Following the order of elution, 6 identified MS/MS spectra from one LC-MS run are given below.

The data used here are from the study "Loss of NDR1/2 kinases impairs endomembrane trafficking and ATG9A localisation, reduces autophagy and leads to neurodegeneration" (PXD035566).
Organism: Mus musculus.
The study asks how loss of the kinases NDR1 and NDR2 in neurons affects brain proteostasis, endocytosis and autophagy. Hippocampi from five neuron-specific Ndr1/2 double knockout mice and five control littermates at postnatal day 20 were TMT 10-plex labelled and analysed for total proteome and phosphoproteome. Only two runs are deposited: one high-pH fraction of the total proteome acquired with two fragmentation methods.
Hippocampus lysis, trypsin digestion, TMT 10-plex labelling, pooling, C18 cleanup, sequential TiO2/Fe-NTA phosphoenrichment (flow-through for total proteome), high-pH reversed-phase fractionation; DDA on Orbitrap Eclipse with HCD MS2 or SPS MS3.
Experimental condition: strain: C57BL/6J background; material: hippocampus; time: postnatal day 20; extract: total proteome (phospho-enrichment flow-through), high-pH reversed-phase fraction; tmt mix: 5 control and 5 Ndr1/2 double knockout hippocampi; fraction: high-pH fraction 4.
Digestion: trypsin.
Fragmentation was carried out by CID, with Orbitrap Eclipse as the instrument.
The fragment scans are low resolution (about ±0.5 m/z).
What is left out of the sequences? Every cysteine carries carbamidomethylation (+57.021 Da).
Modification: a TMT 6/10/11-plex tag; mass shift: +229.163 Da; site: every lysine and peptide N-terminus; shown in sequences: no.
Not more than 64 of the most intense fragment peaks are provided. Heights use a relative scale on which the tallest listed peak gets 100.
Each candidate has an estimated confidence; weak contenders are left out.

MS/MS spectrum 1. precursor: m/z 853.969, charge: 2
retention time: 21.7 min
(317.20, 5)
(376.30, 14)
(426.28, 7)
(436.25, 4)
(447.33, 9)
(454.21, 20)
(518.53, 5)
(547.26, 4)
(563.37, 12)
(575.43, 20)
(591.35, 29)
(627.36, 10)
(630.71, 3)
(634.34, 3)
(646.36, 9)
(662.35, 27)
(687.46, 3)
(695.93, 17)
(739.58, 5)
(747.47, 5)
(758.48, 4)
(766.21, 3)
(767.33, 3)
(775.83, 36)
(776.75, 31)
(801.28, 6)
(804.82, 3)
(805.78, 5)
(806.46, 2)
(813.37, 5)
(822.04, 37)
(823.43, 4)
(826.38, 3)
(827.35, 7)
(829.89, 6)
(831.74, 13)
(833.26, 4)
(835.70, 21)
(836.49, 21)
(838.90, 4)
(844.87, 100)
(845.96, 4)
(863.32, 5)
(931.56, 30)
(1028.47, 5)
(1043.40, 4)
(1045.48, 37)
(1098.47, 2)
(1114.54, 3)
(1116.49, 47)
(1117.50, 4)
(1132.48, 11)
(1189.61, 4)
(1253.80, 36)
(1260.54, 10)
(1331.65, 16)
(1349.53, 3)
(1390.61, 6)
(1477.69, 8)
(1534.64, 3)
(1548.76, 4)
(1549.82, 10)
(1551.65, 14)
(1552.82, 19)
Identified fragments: 844.87 [precursor-H2O^2], 1116.49 [y10], 1045.48 [y9], 1253.80 [y11], 931.56 [y8], 591.35 [b3], 662.35 [b4], 454.21 [b2], 575.43 [y4], 695.93 [y12^2], 1331.65 [b12], 376.30 [y1], 563.37 [a3], 1132.48 [b9], 627.36 [y11^2], 1260.54 [b11], 447.33 [y2], 646.36 [y5], 827.35 [y7-NH3], 426.28 [a2], 1390.61 [y12], 317.20 [b1], 747.47 [y6], 518.53 [y3], 863.32 [b6], 1028.47 [y9-NH3], 758.48 [b5-H2O], 1117.50 [y10+i], 1043.40 [b8-H2O], 1189.61 [b10], 436.25 [b2-H2O], 634.34 [a4], 826.38 [y7-H2O], 1114.54 [b9-H2O], 1098.47 [y10-H2O]
Sequence: SHHANSPTAGAAK
Posterior probability: 0.99
Other contenders: -
Explained intensity: 65%; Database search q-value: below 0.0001; Species: Mus musculus; Measured neutral mass: 1705.923 Da; Stretches of unproven order: none

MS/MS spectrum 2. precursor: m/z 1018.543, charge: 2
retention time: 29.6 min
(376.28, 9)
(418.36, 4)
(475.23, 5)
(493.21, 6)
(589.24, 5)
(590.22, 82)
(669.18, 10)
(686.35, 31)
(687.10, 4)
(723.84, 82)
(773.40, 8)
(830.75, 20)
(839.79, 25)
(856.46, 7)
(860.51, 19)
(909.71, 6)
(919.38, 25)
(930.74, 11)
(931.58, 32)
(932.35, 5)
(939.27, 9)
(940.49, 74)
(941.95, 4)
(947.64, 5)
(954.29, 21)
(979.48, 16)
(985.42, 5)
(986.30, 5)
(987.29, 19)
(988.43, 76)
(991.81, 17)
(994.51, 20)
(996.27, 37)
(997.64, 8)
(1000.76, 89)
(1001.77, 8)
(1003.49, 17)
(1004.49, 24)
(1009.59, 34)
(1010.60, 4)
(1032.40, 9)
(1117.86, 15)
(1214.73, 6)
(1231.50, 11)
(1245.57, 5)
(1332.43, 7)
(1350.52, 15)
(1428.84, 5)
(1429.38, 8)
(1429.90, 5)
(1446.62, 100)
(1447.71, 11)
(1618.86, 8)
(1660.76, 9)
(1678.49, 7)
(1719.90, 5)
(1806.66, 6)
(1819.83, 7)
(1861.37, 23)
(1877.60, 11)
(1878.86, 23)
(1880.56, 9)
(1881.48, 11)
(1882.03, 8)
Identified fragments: 1446.62 [y12], 590.22 [b4], 723.84 [y12^2], 1009.59 [precursor-H2O^2], 686.35 [y4], 919.38 [b7], 1004.49 [y8], 830.75 [b15^2], 860.51 [y6 or y15^2], 1350.52 [b12], 1231.50 [y10], 1032.40 [b8], 1660.76 [b15], 376.28 [y1], 773.40 [y5], 1618.86 [y14], 1332.43 [b12-H2O], 1214.73 [y10-NH3], 1719.90 [y15], 947.64 [y7], 589.24 [y3], 475.23 [b3], 1245.57 [b11-H2O], 1428.84 [y12-H2O], 418.36 [b2]
Sequence: STGDSQNLGSSSPGRK
Posterior probability: 0.99
Other contenders: -
Explained intensity: 44%; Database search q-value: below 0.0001; Species: Mus musculus; Measured neutral mass: 2035.071 Da; Stretches of unproven order: S5-Q6, G14-R15

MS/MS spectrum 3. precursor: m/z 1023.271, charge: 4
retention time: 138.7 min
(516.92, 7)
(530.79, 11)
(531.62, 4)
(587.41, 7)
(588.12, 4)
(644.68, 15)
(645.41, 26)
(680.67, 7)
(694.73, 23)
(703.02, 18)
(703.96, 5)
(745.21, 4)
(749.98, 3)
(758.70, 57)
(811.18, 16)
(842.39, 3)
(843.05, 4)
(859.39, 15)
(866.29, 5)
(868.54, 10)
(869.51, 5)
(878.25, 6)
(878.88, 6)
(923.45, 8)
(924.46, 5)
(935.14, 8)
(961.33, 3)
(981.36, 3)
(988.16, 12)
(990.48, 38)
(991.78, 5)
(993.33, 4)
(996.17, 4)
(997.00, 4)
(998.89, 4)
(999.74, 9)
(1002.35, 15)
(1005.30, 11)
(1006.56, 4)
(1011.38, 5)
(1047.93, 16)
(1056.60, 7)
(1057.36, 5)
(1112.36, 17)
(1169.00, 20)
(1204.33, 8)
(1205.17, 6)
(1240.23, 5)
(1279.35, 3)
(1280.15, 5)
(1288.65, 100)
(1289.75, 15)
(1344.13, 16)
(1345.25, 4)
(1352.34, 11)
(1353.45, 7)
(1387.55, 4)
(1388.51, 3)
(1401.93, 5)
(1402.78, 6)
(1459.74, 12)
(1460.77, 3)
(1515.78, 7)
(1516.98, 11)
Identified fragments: 1288.65 [b9], 758.70 [b11^2], 694.73 [b10^2], 1169.00 [y18^2 or b19-H2O^2], 703.02 [y10^2], 1112.36 [y17^2], 1344.13 [b22^2], 811.18 [y12^2], 859.39 [y21^3], 1289.75 [b9+i], 644.68 [b9^2], 1352.34 [y22^2], 530.79 [b7^2 or y7^2], 868.54 [y13^2], 1204.33 [y19^2], 923.45 [b6], 587.41 [b8^2], 866.29 [b5], 924.46 [b6+i], 1401.93 [y23^2], 842.39 [b13^2]
Sequence: TVCIYGHLDVQPAALEDGWDSEPFTLVEREGK
Posterior probability: 0.99
Other contenders: -
Explained intensity: 55%; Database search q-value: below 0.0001; Species: Mus musculus; Measured neutral mass: 4089.055 Da; Stretches of unproven order: T1-Y5, H7-L8, P12-A13, A14-L15, E16-W19, S21-E22, P23-K32

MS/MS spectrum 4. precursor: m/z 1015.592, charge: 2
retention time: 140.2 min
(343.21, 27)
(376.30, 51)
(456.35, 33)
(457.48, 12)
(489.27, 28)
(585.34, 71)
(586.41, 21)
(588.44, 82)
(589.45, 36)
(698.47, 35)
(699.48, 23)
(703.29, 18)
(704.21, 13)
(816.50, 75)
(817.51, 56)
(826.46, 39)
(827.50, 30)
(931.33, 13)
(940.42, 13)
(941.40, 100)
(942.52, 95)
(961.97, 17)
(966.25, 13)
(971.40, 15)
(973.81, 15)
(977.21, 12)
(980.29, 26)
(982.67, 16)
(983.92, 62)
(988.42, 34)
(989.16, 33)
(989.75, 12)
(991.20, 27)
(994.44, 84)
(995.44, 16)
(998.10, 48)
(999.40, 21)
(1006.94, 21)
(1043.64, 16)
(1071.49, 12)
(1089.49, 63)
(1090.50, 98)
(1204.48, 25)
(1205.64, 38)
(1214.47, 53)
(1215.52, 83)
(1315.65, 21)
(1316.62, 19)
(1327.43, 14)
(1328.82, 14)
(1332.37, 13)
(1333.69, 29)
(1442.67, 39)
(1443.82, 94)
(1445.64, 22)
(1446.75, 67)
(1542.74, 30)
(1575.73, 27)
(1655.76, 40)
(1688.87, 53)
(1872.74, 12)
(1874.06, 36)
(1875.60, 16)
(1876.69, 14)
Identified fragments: 941.40 [b6], 588.44 [y3], 816.50 [y5], 585.34 [b3], 1089.49 [y8], 1214.47 [b9], 376.30 [y1], 1442.67 [b11], 826.46 [b5], 589.45 [y3+i], 698.47 [b4], 988.42 [y7], 456.35 [b2], 489.27 [y2], 343.21 [b1], 1204.48 [y9], 1445.64 [y11], 586.41 [b3+i], 1315.65 [y10-NH3], 1316.62 [y10-NH3+i], 703.29 [y4], 1327.43 [b10], 931.33 [y6], 1071.49 [y8-H2O or a8], 457.48 [b2+i]
Sequence: ILELQDTGDLDVLK
Posterior probability: 0.99
Other contenders: -
Explained intensity: 41%; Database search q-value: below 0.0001; Species: Mus musculus; Measured neutral mass: 2029.169 Da; Stretches of unproven order: none

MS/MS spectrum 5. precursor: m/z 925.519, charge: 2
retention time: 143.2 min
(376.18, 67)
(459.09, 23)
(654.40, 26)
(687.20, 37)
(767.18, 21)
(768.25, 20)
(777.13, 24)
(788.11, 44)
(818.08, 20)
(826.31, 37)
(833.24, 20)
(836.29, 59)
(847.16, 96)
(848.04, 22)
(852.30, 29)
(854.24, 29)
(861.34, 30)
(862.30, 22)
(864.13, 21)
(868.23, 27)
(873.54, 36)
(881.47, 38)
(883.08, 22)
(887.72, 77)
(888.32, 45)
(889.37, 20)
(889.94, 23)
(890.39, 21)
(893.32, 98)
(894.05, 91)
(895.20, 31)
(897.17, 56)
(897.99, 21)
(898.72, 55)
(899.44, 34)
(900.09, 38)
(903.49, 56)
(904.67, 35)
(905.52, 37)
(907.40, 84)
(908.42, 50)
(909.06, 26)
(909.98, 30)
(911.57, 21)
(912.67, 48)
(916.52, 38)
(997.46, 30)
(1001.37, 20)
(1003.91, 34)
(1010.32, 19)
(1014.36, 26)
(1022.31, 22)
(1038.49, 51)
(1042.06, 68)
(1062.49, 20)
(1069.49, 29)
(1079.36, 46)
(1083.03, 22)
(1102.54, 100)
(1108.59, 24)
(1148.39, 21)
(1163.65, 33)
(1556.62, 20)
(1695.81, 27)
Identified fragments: 376.18 [y1], 836.29 [y5], 788.11 [b5], 916.52 [precursor-H2O^2], 687.20 [b4], 1163.65 [y8], 1014.36 [b7], 459.09 [b2], 1062.49 [y7]
Sequence: NDLDTLLSMEIK
Posterior probability: 0.90
Other contenders: -
Explained intensity: 14%; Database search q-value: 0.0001; Species: Mus musculus; Measured neutral mass: 1849.023 Da; Stretches of unproven order: N1-D2, L3-D4, S8-I11

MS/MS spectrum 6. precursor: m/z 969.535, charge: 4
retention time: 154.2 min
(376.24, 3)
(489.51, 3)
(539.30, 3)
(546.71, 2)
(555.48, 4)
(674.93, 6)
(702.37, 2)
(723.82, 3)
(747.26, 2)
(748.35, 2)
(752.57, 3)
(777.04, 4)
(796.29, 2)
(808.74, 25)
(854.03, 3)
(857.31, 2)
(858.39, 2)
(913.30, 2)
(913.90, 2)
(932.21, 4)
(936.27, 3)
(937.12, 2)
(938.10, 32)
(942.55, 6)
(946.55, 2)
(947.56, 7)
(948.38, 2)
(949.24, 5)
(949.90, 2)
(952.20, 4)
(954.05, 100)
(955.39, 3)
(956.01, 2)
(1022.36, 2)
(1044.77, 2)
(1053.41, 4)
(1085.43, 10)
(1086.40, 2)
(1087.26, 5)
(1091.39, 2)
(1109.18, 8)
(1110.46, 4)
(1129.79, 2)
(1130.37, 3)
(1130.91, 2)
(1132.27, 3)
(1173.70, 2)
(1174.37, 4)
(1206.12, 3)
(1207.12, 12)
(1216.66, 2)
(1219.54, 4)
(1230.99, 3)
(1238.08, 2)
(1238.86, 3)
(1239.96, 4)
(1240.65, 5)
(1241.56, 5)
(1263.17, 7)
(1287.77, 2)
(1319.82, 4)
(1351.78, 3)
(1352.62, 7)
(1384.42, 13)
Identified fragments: 808.74 [b12^2], 1085.43 [b17^2], 1206.12 [b19^2], 489.51 [y2], 376.24 [y1], 1238.86 [y8], 1351.78 [y9], 1130.91 [y17^2]
Sequence: ENTVGM(+15.99)LRQEVLPLTLELEILEHPQEELK
Posterior probability: 0.90
Other contenders: -
Explained intensity: 13%; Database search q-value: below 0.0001; Species: Mus musculus; Measured neutral mass: 3874.111 Da; Stretches of unproven order: E1-L12, P13-E17, L18-E19, E22-E27